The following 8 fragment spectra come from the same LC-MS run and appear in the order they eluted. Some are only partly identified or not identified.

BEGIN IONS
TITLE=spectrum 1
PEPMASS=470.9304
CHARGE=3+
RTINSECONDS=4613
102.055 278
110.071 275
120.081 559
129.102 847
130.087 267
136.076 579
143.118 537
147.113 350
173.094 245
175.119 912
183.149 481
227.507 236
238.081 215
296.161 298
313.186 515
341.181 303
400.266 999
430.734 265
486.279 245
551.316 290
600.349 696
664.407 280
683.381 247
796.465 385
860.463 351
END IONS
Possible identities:
#1 GIT[Dehydrated]SPILM[Oxidation]EAPKR - 45%
#2 GITS[Dehydrated]PILM[Oxidation]EAPKR - 35%
Same sequence; the site is what is uncertain.
From protein: Mitochondrial 2-oxodicarboxylate carrier 1 (ODC1, Q03028); Position in protein: 83-95
Explained peaks, taking the likeliest candidate: immonium E at 102.055, a(2) at 143.118, y(1) at 175.119, a(4) at 313.186, b(4) at 341.181, y(3) at 400.266, y(7)^2+ at 430.734, b(6) at 551.316, y(5) at 600.349, b(7) at 664.407, y(6)-64 at 683.381, y(7)-64 at 796.465, y(7) at 860.463

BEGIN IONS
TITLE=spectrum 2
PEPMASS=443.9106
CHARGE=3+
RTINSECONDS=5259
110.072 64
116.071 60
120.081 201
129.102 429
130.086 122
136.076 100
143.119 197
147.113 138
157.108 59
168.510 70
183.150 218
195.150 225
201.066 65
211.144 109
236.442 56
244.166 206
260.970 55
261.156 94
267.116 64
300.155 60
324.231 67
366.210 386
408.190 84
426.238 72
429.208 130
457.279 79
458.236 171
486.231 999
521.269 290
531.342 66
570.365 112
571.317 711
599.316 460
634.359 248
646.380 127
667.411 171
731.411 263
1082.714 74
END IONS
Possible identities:
#1 RE[Methyl]EGIPLLM[Oxidation]NK - 40%
#2 REE[Methyl]GIPLLM[Oxidation]NK - 40%
#3 R[Methyl]EEGIPLLM[Oxidation]NK - 10%
Same sequence; the site is what is uncertain.
From protein: Probable 2-methylcitrate dehydratase (PDH1, Q12428); Position in protein: 463-473
Explained peaks, taking the likeliest candidate: y(1)-18 at 129.102, y(1)-17 at 130.086, y(1) at 147.113, int. IP-28 at 183.150, int. IP at 211.144, y(2) at 261.156, int. EGI at 300.155, y(6)^2+ at 366.210, y(3) at 408.190, b(3) at 429.208, y(4)-64 at 457.279, a(4) at 458.236, b(4) at 486.231, y(4) at 521.269, a(5) at 571.317, b(5) at 599.316, y(5) at 634.359, y(6)-64 at 667.411, y(6) at 731.411

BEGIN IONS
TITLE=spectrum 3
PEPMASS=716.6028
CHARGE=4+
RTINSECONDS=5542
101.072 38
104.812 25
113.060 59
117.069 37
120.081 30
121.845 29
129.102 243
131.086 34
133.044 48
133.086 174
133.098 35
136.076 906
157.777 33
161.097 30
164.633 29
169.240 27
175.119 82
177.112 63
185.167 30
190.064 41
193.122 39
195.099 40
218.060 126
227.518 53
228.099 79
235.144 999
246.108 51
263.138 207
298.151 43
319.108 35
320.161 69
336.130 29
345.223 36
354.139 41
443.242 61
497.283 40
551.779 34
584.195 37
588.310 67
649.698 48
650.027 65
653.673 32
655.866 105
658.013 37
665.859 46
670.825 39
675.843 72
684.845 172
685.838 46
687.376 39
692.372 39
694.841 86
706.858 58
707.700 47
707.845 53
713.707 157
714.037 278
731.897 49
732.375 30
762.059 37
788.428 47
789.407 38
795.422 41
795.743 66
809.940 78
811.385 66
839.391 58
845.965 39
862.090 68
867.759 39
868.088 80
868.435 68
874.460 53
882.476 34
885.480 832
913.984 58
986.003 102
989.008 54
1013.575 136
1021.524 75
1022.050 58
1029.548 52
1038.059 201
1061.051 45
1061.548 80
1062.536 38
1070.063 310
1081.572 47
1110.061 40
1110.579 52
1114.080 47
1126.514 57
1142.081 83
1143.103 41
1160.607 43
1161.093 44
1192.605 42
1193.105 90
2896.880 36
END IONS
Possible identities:
#1 YVGC[Carbamidomethyl]TGSPAGSHTIM[Oxidation]W[Oxidation]LKPTVNEVAR - 65%
#2 YVGC[Carbamidomethyl]TGSPAGSH[Oxidation]TIM[Oxidation]WLKPTVNEVAR - 10%
Same sequence; the site is what is uncertain.
Explained peaks, taking the likeliest candidate: immonium C(cam) at 133.044, immonium Y at 136.076, y(1) at 175.119, int. GC[Carbamidomethyl]-28 at 190.064, int. GC[Carbamidomethyl] at 218.060, int. TGS-18 at 228.099, a(2) at 235.144, int. TGS at 246.108, b(2) at 263.138, int. GC[Carbamidomethyl]T at 319.108, b(3) at 320.161, y(3) at 345.223, y(8)^2+ at 443.242, y(5) at 588.310, y(11)-18^2+ at 655.866, y(6) at 687.376, y(19)^3+ at 713.707, y(19)^3+ isotope at 714.037, y(7) at 788.428, y(24)^3+ at 867.759, y(24)^3+ isotope at 868.088, y(8) at 885.480, y(15)^2+ at 913.984, y(17)^2+ at 986.003, y(9) at 1013.575, y(18)^2+ at 1021.524, y(19)-64^2+ at 1038.059, y(19)-18^2+ at 1061.051, y(19)-17^2+ at 1061.548, y(19)^2+ at 1070.063, y(21)^2+ at 1142.081, y(22)-64^2+ at 1160.607, y(22)^2+ at 1192.605, y(22)^2+ isotope at 1193.105

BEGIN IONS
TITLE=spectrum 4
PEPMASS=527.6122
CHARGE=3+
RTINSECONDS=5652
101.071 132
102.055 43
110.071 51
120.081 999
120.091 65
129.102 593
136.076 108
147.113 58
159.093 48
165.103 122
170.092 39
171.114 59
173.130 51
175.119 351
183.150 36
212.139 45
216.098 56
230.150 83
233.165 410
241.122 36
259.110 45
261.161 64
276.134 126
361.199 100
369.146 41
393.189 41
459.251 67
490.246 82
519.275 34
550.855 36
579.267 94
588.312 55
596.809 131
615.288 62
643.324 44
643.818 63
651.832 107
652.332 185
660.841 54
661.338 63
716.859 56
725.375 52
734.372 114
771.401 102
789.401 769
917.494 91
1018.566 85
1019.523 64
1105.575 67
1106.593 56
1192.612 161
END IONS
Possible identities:
#1 IFQSSTKPLWW[Dioxidation]R - 45%
#2 IFQSSTKPLW[Dioxidation]WR - 45%
Same sequence; the site is what is uncertain.
From protein: Cytochrome c oxidase subunit 7, mitochondrial (COX7, P10174); Position in protein: 11-22
Explained peaks, taking the likeliest candidate: immonium Q at 101.071, immonium F at 120.081, immonium W at 159.093, y(1) at 175.119, int. TK-18 at 212.139, int. QS at 216.098, int. TK at 230.150, a(2) at 233.165, b(2) at 261.161, int. FQ at 276.134, y(2) at 393.189, y(6)^2+ at 459.251, y(3) at 579.267, y(9)^2+ at 596.809, int. PLWW[Dioxidation] at 615.288, y(10)-18^2+ at 651.832, y(10)-17^2+ at 652.332, y(10)^2+ at 660.841, y(10)^2+ isotope at 661.338, y(11)-18^2+ at 725.375, y(11)^2+ at 734.372, y(5) at 789.401, y(6) at 917.494, y(7) at 1018.566, y(8) at 1105.575, y(9) at 1192.612

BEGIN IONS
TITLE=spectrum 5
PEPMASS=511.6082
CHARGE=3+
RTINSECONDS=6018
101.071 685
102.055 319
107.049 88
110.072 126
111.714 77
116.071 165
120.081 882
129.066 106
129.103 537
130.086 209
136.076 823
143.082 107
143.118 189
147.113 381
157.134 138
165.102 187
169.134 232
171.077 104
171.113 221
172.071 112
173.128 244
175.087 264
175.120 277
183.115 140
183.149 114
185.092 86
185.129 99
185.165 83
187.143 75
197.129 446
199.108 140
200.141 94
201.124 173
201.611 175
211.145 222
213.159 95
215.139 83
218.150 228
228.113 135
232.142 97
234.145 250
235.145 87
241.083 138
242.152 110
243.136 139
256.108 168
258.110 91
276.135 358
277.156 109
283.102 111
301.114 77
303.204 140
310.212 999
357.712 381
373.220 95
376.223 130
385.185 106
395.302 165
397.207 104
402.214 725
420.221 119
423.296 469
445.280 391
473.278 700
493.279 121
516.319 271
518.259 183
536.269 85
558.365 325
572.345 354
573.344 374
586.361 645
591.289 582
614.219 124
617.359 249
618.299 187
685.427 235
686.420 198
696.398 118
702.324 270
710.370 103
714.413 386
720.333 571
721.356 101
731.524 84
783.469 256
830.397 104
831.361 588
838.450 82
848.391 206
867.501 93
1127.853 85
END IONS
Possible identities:
#1 IPVLYVQEGNW[Oxidation]AK - 75%
Explained peaks: immonium Q at 101.071, immonium E at 102.055, y(1)-18 at 129.103, y(1)-17 at 130.086, immonium Y at 136.076, y(1) at 147.113, a(2) at 183.149, y(2)-18 at 200.141, y(2)-17 at 201.124, b(2) at 211.145, y(2) at 218.150, int. EGN-18 at 283.102, int. EGN at 301.114, b(3) at 310.212, int. VLY at 376.223, a(4) at 395.302, y(3)-18 at 402.214, y(3) at 420.221, b(4) at 423.296, int. PVLY at 473.278, a(5) at 558.365, int. PVLYV at 572.345, b(5) at 586.361, y(5) at 591.289, b(6) at 685.427, y(6)-18 at 702.324, y(12)^2+ at 710.370, y(6) at 720.333, y(7)-17 at 831.361, y(7) at 848.391

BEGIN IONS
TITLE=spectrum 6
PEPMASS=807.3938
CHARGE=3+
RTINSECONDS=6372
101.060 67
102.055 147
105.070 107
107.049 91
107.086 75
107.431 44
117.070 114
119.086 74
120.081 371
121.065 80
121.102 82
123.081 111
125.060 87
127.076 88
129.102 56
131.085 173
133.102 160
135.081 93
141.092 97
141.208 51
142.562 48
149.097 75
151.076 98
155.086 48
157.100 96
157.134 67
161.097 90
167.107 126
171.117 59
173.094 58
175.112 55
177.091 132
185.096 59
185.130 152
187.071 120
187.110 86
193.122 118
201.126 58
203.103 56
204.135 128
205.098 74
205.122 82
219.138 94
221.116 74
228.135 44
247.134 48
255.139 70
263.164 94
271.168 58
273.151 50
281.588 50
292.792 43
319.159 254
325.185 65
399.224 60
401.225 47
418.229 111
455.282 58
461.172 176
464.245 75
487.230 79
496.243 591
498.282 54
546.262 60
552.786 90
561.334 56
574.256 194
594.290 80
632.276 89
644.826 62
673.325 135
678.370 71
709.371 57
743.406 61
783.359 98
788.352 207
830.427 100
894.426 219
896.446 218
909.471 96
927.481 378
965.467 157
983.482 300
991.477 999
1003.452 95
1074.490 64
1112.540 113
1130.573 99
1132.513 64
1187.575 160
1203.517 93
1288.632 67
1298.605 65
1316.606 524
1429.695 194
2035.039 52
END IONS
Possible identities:
#1 IATGTHSDLSFGELPSEM[Oxidation]IVN[Deamidated]GK - 98%
Bond coverage: 11 of 22; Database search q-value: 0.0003; From protein: Mitochondrial inner membrane i-AAA protease supercomplex subunit MGR1 (MGR1, P25573); Position in protein: 87-109
Explained peaks: immonium E at 102.055, immonium F at 120.081, y(1)-18 at 129.102, a(2) at 157.134, int. AT at 173.094, b(2) at 185.130, int. GE at 187.071, y(2)-17 at 187.110, int. LS at 201.126, y(2) at 204.135, int. FG at 205.098, y(3) at 319.159, b(4)-18 at 325.185, y(4) at 418.229, int. PSEM[Oxidation] at 461.172, y(9)-64^2+ at 464.245, y(9)-18^2+ at 487.230, y(9)^2+ at 496.243, y(10)^2+ at 552.786, int. PSEM[Oxidation]I at 574.256, b(12)^2+ at 594.290, int. PSEM[Oxidation]IV at 673.325, b(8) at 783.359, y(8)-64 at 830.427, y(8) at 894.426, b(9) at 896.446, y(9)-64 at 927.481, b(10)-18 at 965.467, b(10) at 983.482, y(9) at 991.477, b(11)-18 at 1112.540, b(12) at 1187.575, b(13)-18 at 1298.605, b(13) at 1316.606, b(14) at 1429.695

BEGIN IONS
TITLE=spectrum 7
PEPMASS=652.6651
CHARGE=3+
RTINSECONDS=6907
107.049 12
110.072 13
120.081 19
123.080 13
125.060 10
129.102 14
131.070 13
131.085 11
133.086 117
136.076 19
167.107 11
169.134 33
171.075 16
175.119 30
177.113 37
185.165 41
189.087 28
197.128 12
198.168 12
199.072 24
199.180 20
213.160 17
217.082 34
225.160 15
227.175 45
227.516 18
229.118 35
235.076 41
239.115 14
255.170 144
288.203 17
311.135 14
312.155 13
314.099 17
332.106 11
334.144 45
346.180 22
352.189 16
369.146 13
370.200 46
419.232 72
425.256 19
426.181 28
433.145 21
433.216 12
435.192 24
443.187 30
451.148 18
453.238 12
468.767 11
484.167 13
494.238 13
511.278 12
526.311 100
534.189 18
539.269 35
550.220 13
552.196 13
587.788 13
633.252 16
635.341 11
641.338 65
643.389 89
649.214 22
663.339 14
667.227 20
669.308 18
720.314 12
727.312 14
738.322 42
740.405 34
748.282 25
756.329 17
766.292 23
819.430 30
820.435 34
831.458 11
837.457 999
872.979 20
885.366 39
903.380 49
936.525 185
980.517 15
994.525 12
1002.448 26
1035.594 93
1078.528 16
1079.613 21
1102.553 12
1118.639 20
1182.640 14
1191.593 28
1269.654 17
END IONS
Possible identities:
#1 [Formyl]-LLDTDTSM[Oxidation]VVPVDTHIR - 85%
Bond coverage: 12 of 16; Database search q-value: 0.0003; From protein: Cytochrome c oxidase subunit 2 (COX2, P00410); Position in protein: 160-176
Explained peaks: immonium H at 110.072, int. VP-28 at 169.134, int. TS-18 at 171.075, y(1) at 175.119, int. TS at 189.087, int. VP at 197.128, int. DT-18 at 199.072, int. DT at 217.082, a(2) at 227.175, int. LD at 229.118, int. SM[Oxidation] at 235.076, int. TH at 239.115, b(2) at 255.170, y(2) at 288.203, int. PVD at 312.155, int. DTD-18 at 314.099, int. DTD at 332.106, int. SM[Oxidation]V at 334.144, int. M[Oxidation]VV at 346.180, b(3)-18 at 352.189, b(3) at 370.200, y(7)^2+ at 419.232, int. TSM[Oxidation]V at 435.192, int. DTSM[Oxidation] at 451.148, b(4)-18 at 453.238, y(8)^2+ at 468.767, y(4) at 526.311, y(5) at 641.338, b(6)-18 at 669.308, y(6) at 740.405, y(7)-17 at 820.435, y(7) at 837.457, b(8)-18 at 903.380, y(8) at 936.525, b(9)-18 at 1002.448, y(9) at 1035.594, y(10)-64 at 1118.639, y(10) at 1182.640, y(11) at 1269.654

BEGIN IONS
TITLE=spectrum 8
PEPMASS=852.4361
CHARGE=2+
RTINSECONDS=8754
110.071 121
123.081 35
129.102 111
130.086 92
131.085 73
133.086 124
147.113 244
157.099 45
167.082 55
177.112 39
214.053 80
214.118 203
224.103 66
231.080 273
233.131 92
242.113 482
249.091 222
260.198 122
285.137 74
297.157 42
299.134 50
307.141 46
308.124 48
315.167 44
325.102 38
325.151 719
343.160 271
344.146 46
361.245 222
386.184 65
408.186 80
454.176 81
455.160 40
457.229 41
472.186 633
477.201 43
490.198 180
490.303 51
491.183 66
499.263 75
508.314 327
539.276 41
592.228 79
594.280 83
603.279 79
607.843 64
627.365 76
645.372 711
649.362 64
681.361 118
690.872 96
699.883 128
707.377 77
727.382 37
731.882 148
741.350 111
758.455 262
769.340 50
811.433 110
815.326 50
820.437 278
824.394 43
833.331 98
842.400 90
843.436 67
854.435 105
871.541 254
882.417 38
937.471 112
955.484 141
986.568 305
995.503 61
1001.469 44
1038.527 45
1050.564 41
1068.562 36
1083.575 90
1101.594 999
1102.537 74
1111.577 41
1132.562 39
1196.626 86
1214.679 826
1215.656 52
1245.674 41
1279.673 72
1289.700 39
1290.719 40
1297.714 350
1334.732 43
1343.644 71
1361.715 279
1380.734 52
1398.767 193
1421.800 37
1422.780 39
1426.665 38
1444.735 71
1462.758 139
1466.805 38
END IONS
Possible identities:
#1 [Formyl]-NVTM[Oxidation]IDDLIHFTLK - 90%
Bond coverage: 12 of 13; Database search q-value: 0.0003; From protein: Cytochrome b-c1 complex subunit 1, mitochondrial (COR1, P07256); Position in protein: 336-349
Explained peaks: immonium H at 110.071, y(1)-18 at 129.102, y(1)-17 at 130.086, y(1) at 147.113, a(2) at 214.118, b(2)-18 at 224.103, int. TM[Oxidation]-18 at 231.080, b(2) at 242.113, int. TM[Oxidation] at 249.091, y(2) at 260.198, int. HF at 285.137, a(3) at 315.167, b(3)-18 at 325.151, b(3) at 343.160, int. IDD at 344.146, y(3) at 361.245, int. HFT at 386.184, int. IDDL at 457.229, b(4)-18 at 472.186, int. TM[Oxidation]ID at 477.201, b(4) at 490.198, y(4)-18 at 490.303, int. M[Oxidation]IDD at 491.183, int. IHFT at 499.263, y(4) at 508.314, b(5) at 603.279, y(10)^2+ at 607.843, y(5)-18 at 627.365, y(5) at 645.372, y(11)-64^2+ at 649.362, y(11)^2+ at 681.361, y(12)-64^2+ at 699.883, y(12)^2+ at 731.882, y(6) at 758.455, b(7)-64 at 769.340, b(7)-18 at 815.326, parent-64^2+ at 820.437, b(7) at 833.331, parent-18^2+ at 843.436, y(7) at 871.541, b(8)-64 at 882.417, y(8) at 986.568, b(9)-64 at 995.503, y(9)-18 at 1083.575, y(9) at 1101.594, b(10)-64 at 1132.562, y(10) at 1214.679, y(11)-64 at 1297.714, y(11) at 1361.715, y(12)-64 at 1398.767, b(12)-18 at 1426.665, y(12) at 1462.758

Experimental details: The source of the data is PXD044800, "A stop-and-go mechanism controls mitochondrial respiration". Biological source: Saccharomyces cerevisiae. Experimental condition: material: mitochondria. The digesting enzyme was trypsin. The experiment used Orbitrap Exploris 480 as its mass spectrometer.